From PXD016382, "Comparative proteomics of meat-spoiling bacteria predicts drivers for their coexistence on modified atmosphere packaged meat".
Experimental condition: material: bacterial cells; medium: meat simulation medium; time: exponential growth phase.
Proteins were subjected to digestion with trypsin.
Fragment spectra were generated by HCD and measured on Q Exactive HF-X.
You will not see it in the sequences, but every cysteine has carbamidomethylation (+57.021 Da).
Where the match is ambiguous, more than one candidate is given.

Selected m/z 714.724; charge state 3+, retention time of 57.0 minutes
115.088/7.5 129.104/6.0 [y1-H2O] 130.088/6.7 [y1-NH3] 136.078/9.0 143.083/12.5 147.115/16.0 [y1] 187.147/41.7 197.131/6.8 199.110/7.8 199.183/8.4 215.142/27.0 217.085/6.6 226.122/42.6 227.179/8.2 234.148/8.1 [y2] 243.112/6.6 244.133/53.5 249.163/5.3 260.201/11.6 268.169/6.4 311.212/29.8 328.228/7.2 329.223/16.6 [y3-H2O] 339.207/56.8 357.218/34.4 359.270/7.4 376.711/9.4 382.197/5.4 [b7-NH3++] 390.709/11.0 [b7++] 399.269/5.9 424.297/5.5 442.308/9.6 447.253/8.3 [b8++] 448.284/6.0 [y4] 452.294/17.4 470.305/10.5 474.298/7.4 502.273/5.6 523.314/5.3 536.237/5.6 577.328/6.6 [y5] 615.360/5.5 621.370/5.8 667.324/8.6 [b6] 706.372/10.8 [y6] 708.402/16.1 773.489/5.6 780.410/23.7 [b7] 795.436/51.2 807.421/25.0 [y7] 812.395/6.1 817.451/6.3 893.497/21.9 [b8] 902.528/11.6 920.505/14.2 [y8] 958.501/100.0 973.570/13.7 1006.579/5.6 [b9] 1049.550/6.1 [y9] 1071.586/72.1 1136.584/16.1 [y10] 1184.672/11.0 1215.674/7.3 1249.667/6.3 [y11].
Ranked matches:
- SLHSQNILLSELTEETLSK (50%)
- SLHSQNLLLSELTEETLSK (50%)
Likely interfering peptide: AATILYSSFDVIK [z=2] - 143.08 b2; 244.13 b3; 260.20 y2; 357.22 b4; 359.27 y3; 470.31 b5; 474.30 y4; 621.37 y5; 708.40 y6; 795.44 y7; 958.50 y8; 1071.59 y9; 1184.67 y10